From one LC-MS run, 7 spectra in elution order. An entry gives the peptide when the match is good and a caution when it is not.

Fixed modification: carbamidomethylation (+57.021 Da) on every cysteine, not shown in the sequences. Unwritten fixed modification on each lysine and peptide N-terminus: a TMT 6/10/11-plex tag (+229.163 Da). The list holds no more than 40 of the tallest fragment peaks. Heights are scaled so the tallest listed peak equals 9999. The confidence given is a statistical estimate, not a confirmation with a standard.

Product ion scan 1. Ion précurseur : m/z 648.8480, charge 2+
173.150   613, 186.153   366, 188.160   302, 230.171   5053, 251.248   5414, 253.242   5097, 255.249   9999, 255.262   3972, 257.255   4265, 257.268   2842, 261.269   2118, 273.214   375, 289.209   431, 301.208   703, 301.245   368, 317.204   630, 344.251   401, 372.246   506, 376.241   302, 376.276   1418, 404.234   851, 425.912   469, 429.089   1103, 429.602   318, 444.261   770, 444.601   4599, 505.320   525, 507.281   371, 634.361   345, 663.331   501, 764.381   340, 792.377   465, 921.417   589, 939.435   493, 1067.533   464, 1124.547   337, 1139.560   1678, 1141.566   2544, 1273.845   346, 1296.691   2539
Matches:
#1 SSMQEEK | 0.70
Matched peaks:
  230.171 tag ion
  289.209 a1
  317.204 b1
  376.241 a2
  376.276 y1
  404.234 b2
  505.320 y2
  507.281 a3
  634.361 y3
  663.331 b4
  764.381 a5
  792.377 b5
  921.417 b6
  1296.691 parent

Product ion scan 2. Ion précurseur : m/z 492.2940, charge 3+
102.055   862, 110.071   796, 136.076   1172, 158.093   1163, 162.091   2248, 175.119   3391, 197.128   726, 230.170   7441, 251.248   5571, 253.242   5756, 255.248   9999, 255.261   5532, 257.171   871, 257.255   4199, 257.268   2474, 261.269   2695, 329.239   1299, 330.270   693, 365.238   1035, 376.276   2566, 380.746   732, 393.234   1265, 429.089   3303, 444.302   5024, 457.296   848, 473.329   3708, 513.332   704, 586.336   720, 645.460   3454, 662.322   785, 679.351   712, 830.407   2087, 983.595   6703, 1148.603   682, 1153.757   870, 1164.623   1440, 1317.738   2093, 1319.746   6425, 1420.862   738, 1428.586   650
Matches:
#1 VQEEDLKR | 0.90
Calculated mass: 1473.8557 Da
Mass error: +3.0 ppm
Explained intensity: 21%
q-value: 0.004
Matched peaks:
  102.055 imm E
  158.093 y1-17
  175.119 y1
  230.170 tag ion
  329.239 b1
  380.746 y4^2+
  457.296 b2
  586.336 b3
  645.460 y3
  830.407 b5

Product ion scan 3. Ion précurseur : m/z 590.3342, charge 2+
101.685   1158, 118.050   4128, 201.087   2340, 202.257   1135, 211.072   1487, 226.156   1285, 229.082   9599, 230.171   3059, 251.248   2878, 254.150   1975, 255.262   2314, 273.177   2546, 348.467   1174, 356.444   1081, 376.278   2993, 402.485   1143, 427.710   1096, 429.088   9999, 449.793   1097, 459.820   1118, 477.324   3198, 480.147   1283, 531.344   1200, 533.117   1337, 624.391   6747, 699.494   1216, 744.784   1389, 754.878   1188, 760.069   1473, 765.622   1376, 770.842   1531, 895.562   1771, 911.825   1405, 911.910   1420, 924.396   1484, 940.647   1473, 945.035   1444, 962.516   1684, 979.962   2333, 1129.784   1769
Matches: none found

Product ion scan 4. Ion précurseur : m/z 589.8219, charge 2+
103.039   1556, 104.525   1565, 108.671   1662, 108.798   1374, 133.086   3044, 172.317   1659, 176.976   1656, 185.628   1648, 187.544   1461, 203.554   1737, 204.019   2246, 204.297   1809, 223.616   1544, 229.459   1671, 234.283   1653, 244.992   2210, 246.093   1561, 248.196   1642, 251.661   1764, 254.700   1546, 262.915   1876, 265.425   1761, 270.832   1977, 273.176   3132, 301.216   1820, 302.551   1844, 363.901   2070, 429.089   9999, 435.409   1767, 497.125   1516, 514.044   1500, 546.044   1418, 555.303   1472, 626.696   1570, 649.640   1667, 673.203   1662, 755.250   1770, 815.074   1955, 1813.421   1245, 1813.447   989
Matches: unassigned

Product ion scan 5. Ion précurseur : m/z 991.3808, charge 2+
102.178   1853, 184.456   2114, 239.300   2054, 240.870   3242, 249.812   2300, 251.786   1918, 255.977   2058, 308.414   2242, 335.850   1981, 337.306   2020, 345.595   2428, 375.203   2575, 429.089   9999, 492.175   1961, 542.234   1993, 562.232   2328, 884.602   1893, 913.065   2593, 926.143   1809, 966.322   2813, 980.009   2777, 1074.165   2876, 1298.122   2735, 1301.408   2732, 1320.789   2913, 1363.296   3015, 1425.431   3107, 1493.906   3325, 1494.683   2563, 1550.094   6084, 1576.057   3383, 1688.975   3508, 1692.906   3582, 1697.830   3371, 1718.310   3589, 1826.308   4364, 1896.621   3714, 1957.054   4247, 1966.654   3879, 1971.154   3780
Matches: no reliable match

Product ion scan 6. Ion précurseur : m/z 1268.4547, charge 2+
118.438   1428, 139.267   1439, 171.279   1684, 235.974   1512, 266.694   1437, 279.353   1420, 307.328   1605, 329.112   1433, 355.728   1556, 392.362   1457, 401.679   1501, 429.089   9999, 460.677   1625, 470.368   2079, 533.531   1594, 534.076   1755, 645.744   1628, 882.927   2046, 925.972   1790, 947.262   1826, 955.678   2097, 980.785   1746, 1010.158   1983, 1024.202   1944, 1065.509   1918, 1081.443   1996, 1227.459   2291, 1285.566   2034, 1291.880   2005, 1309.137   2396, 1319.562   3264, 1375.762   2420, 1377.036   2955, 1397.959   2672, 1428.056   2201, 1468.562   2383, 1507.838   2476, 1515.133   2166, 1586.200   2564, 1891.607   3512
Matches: no confident match

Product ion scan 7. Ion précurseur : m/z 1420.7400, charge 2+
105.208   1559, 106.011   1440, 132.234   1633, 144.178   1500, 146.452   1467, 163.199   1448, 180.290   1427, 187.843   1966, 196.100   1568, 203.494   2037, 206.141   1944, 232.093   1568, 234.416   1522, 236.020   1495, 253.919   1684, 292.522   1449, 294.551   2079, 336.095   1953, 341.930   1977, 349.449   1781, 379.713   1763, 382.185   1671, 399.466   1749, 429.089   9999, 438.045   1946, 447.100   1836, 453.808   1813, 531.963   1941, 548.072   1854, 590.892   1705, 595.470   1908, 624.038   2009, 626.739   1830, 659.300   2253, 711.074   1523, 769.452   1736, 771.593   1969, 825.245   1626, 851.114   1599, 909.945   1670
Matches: no reliable match

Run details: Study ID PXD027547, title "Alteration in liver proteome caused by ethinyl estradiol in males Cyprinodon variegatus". This sample is of Cyprinodon variegatus origin. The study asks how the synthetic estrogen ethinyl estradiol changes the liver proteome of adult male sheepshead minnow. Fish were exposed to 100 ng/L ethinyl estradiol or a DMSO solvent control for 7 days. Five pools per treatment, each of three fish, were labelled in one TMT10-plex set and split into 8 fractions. Protein cleavage by trypsin. Data were collected on LTQ Orbitrap Elite.